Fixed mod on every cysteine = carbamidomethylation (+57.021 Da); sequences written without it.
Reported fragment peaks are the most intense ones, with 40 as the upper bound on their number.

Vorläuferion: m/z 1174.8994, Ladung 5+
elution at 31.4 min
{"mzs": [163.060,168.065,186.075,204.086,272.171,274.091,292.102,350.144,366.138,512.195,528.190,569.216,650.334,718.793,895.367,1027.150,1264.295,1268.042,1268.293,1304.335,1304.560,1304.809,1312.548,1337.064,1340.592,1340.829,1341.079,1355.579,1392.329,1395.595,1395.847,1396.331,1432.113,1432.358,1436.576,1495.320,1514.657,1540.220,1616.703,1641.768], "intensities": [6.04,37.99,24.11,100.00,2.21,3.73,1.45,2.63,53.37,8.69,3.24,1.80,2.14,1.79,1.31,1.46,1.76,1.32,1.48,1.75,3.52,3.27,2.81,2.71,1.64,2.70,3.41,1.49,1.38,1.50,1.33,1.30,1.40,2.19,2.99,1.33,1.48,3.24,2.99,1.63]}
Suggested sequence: no peptide assigned
Neutral mass: 5869.461 Da

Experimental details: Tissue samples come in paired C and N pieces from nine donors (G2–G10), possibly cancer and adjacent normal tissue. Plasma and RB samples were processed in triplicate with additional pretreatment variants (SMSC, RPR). enzyme=trypsin. MS/MS fragmentation: HCD.